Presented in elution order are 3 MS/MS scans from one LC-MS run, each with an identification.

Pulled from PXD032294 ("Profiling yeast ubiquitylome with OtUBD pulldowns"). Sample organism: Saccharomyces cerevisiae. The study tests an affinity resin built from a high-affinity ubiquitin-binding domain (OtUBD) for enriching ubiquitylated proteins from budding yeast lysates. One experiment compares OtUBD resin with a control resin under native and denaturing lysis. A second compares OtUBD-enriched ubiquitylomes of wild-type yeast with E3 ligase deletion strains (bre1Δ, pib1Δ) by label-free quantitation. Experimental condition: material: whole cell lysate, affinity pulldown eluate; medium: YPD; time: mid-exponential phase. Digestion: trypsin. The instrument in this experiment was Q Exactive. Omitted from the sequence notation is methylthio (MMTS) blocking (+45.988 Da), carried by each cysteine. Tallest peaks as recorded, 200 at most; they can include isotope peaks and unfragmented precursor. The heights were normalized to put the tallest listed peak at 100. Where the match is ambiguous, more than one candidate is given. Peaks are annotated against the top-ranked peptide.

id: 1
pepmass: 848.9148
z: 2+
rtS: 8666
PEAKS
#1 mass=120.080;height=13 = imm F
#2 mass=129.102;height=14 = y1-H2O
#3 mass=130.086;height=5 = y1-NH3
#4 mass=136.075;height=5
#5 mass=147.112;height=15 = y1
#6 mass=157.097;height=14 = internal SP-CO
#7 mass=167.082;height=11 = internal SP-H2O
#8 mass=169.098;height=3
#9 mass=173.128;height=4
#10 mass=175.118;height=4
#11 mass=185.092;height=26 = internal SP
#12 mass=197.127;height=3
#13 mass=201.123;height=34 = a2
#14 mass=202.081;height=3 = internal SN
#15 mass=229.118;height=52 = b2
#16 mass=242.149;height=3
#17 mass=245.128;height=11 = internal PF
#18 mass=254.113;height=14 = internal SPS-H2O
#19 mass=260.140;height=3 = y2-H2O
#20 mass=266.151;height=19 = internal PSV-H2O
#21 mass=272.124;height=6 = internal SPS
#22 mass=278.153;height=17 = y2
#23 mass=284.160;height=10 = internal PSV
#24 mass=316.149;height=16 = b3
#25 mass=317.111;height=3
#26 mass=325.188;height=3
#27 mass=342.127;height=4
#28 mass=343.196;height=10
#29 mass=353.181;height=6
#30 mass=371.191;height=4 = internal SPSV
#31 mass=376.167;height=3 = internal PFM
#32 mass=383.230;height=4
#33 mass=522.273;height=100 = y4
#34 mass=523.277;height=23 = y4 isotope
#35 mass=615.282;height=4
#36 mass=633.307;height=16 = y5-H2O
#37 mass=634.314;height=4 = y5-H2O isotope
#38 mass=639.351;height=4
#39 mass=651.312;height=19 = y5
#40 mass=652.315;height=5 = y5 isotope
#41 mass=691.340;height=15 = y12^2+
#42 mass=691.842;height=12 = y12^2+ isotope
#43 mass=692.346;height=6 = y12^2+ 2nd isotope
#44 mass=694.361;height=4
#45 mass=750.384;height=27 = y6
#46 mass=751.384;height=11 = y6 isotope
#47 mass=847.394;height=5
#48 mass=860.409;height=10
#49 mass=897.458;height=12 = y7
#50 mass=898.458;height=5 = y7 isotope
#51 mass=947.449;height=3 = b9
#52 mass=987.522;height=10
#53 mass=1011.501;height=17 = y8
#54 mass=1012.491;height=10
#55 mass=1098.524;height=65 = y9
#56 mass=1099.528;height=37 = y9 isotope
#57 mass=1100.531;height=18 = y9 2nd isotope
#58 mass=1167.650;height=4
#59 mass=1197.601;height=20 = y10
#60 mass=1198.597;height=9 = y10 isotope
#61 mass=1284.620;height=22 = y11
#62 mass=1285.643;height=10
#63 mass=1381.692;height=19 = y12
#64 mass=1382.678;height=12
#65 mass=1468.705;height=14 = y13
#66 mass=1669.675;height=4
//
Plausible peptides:
- VESPSVSNFVEPFMK [very high]
Measured neutral mass: 1695.815 Da

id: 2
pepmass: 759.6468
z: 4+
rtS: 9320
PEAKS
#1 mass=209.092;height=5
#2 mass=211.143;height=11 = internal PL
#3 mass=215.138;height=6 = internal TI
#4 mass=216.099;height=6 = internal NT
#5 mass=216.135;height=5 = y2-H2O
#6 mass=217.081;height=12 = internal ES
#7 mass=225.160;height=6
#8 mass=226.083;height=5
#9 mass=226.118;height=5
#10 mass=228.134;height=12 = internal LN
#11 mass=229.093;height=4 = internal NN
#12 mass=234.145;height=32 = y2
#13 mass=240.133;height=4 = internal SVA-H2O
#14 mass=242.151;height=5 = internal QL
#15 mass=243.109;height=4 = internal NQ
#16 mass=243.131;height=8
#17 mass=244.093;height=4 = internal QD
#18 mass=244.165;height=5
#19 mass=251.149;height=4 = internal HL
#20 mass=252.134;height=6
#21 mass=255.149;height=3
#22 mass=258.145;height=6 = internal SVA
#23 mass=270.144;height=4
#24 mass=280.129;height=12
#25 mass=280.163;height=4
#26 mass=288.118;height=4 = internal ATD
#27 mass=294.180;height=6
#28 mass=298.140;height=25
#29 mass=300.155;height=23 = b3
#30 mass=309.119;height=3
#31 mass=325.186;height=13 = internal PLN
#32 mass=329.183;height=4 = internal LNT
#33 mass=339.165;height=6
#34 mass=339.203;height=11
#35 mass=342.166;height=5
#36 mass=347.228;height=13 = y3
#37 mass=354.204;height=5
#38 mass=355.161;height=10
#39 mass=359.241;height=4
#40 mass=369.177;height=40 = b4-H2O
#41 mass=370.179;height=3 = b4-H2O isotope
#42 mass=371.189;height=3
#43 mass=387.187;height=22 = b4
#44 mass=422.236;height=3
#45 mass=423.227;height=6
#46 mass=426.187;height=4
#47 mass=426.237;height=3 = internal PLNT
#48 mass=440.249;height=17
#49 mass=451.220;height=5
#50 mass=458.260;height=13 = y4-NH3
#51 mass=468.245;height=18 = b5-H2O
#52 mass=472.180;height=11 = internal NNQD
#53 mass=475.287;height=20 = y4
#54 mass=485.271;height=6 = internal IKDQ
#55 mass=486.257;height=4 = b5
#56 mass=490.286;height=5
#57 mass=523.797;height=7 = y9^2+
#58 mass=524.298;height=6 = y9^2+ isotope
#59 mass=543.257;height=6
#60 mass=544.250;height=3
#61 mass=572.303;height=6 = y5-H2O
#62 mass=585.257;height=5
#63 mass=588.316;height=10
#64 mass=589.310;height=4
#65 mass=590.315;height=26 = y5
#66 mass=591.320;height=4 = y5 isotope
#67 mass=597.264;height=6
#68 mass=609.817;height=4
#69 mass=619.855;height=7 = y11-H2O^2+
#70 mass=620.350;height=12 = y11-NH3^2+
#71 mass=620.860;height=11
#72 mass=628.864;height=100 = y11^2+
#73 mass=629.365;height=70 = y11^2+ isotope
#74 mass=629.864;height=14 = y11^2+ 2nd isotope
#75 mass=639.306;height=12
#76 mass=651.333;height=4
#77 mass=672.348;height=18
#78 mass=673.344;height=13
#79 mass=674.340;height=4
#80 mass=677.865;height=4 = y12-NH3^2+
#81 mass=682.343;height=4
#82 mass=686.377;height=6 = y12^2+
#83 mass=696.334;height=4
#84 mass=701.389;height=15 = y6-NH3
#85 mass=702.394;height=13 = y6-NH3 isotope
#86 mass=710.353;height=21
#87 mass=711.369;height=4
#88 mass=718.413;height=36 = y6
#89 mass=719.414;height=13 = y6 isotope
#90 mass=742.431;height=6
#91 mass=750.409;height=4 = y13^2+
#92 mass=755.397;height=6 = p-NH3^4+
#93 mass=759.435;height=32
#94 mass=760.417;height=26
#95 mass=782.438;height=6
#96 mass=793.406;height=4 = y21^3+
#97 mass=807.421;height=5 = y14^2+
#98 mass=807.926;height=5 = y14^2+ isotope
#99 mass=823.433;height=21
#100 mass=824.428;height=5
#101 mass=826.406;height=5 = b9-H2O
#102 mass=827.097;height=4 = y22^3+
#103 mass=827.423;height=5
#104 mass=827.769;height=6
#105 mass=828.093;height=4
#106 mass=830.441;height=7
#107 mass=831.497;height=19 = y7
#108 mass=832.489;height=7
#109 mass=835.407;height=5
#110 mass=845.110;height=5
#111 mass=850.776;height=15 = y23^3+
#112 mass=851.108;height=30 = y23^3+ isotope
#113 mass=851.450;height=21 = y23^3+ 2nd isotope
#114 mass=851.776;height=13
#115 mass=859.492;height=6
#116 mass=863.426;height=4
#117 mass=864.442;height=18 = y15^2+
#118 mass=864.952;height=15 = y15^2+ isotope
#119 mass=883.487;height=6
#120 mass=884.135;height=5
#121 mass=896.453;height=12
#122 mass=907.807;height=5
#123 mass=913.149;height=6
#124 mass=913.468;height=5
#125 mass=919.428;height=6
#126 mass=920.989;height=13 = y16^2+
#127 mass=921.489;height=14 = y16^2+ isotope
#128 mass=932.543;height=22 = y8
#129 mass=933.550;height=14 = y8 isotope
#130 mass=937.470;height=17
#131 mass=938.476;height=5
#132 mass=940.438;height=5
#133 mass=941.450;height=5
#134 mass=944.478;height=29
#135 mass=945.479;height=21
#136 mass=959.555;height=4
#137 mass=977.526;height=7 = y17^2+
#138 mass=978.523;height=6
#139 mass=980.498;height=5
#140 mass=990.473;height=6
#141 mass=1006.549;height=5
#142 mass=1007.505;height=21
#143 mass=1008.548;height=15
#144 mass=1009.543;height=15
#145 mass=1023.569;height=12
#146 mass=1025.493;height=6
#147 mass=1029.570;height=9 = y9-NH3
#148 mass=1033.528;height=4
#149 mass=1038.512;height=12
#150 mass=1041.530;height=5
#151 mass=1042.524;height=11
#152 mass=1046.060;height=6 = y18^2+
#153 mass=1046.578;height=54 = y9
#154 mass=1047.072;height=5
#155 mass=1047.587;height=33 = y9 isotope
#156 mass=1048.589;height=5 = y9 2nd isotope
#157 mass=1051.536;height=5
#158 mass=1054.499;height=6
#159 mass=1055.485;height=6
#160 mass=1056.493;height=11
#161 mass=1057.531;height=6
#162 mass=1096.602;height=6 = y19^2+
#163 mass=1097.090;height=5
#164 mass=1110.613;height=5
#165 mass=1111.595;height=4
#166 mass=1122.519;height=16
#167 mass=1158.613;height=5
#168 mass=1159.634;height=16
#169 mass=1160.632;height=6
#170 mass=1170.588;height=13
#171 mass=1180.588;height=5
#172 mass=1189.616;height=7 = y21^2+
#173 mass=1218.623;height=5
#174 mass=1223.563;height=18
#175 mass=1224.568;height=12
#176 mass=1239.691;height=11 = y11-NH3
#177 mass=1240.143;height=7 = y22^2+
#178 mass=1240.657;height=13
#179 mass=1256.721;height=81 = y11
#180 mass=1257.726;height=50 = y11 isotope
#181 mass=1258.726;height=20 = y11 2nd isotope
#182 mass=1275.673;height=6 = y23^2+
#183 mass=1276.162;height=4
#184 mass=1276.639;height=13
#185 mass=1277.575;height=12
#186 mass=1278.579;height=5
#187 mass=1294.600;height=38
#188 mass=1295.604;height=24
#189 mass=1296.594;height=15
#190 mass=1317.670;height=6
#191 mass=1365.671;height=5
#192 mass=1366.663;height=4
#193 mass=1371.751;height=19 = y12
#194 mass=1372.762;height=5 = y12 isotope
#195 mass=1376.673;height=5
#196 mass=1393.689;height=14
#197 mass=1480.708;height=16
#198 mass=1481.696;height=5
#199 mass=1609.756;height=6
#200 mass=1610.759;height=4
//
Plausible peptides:
- GLESVATDATHLLNNQDPLNTIKDQLSK [very high]
Measured neutral mass: 3034.558 Da

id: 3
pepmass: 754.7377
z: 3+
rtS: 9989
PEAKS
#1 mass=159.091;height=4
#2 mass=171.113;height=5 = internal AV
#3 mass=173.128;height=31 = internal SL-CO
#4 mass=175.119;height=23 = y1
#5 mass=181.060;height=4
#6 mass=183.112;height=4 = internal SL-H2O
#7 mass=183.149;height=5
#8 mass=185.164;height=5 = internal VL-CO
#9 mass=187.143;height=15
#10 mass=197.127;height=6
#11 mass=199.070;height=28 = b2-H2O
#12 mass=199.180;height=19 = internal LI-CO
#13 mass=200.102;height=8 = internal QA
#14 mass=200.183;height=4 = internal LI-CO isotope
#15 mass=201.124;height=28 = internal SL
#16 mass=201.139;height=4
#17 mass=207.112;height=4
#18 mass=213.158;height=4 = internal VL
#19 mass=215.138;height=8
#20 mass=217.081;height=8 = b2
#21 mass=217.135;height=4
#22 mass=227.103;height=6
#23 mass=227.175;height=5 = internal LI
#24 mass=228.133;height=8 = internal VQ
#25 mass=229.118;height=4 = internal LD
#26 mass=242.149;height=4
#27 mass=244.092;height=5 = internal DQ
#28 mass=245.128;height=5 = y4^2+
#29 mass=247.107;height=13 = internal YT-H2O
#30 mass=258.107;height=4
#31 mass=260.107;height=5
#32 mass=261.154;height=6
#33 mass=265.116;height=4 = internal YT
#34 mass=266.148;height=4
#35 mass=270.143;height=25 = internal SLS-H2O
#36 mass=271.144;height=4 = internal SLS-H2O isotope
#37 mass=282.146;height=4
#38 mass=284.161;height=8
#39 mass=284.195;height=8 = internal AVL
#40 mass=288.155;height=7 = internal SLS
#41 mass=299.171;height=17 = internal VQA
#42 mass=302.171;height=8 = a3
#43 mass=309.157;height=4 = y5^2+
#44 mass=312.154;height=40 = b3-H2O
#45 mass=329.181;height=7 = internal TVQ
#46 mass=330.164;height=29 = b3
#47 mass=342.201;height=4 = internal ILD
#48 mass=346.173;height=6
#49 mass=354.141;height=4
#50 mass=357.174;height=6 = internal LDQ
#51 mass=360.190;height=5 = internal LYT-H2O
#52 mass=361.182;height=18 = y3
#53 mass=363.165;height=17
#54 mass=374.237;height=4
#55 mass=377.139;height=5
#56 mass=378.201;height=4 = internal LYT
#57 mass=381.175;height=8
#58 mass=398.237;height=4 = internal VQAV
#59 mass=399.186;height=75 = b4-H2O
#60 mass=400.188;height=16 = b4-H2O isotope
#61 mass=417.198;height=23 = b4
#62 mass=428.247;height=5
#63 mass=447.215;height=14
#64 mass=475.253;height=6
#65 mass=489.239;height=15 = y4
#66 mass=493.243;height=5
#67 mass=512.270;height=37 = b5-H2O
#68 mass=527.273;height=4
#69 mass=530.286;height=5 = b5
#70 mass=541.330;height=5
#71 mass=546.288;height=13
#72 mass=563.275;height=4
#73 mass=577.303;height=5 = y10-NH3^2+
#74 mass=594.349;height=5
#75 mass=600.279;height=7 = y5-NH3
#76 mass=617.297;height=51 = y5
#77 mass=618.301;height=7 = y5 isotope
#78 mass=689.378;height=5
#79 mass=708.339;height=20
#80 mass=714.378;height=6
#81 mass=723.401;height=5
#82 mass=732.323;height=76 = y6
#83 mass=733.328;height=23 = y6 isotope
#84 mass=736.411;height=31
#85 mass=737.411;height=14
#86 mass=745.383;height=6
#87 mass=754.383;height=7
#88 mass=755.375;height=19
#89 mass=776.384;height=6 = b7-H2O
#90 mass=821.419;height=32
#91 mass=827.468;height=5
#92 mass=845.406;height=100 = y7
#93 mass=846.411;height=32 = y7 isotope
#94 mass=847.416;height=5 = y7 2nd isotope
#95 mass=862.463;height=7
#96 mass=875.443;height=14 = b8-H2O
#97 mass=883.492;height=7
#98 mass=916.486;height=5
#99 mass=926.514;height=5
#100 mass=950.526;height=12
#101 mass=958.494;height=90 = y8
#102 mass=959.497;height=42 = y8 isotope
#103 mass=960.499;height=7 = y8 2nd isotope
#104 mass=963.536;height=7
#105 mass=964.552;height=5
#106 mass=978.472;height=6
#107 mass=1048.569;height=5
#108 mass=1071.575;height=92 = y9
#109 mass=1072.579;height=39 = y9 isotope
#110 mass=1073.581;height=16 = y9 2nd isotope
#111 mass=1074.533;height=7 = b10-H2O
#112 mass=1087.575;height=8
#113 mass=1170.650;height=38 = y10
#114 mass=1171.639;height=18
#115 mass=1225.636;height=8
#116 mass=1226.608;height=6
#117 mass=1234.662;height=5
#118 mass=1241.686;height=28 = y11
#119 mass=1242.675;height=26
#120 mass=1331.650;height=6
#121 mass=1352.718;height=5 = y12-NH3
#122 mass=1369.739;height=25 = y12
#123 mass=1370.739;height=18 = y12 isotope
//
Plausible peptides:
- (ac)-SSLSLYTVQAVLILDQQGER [very high]
Measured neutral mass: 2261.191 Da